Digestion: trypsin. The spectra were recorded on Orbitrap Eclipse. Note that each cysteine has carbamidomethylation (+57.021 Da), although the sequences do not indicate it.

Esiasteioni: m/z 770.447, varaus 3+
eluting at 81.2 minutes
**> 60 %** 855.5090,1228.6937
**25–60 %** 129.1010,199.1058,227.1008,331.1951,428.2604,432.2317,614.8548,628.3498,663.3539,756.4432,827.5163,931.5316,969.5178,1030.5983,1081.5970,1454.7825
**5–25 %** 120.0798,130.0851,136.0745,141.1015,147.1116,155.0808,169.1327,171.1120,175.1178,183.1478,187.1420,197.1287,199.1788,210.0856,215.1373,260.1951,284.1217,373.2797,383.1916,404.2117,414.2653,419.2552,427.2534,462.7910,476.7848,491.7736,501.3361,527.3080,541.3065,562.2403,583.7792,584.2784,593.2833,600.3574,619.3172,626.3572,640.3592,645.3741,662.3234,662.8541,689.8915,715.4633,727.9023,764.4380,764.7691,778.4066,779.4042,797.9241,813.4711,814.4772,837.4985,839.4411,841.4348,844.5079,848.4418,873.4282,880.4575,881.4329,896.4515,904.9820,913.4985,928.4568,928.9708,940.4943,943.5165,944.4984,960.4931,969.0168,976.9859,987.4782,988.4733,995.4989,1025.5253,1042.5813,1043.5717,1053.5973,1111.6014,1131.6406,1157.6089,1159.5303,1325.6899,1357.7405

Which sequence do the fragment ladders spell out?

In neutral form, the 3+ precursor at m/z 770.447 has a mass of 2308.319 Da.

From the C-terminus, the y series, with water plus one proton (19.018) as its origin:
y1 147.1116: +128.0938 = K
y2 260.1951: +113.0835 = L/I
y3 373.2797: +113.0846 = L/I
y4 501.3361: +128.0564 = Q
y6 715.4633: +214.1272 = a gap consistent with L/I + T
y7 844.5079: +129.0446 = E
y8 931.5316: +87.0237 = S
y9 1030.5983: +99.0667 = V
y10 1131.6406: +101.0423 = T
y11 1228.6937: +97.0531 = P
y12 1357.7405: +129.0468 = E
y13 1454.7825: +97.0420 = P
Subtract the last y ion from the whole peptide (MH+): 854.54 = unidentified residues

b ladder from the N-terminus, baseline proton = 1.007:
b? 432.2317: +431.2244 = unidentified residues
b? 628.3498: +196.1181 = a gap consistent with P + V
b? 756.4432: +128.0934 = K
b? 855.5090: +99.0658 = V
b? 1081.5970: +226.0880 = a gap consistent with E + P

So far the sequence reads [431.2244][196.1181]KVPEPTVSE[214.1272]QLLK, with masses in place of the unread parts. Each L may be isoleucine.

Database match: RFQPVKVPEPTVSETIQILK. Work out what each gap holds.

Gap 431.2244 -> RFQ (431.228)
Gap 196.1181 -> PV (196.121)
Gap 214.1272 -> TI (214.132)
The whole peptide comes to 2308.315 Da, against 2308.319 measured.

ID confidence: 99%
Fragment ions: 147.1116 y1+, 260.1951 y2+, 373.2797 y3+, 187.1420 y3++, 501.3361 y4+, 715.4633 y6+, 844.5079 y7+, 931.5316 y8+, 1030.5983 y9+, 1131.6406 y10+, 1228.6937 y11+, 614.8548 y11++, 1357.7405 y12+, 1454.7825 y13+, 727.9023 y13++, 432.2317 b3+, 628.3498 b5+, 756.4432 b6+, 855.5090 b7+, 428.2604 b7++, 476.7848 b8++, 1081.5970 b9+, 541.3065 b9++, 640.3592 b11++, 689.8915 b12++, 797.9241 b14++, 848.4418 b15++, 904.9820 b16++, 969.0168 b17++, 129.1010 y1-H2O+, 130.0851 y1-NH3+, 837.4985 b7-H2O+, 419.2552 b7-H2O++, 839.4411 b15-H2O++, 960.4931 b17-NH3++, 600.3574 a5+, 827.5163 a7+, 764.4380 p-H2O+++, 764.7691 p-NH3+++, 171.1120 PT-CO internal, 199.1058 PT internal, 215.1373 TI internal, 227.1008 PE internal, 120.0798 immonium F, 969.5178 b17++ isotope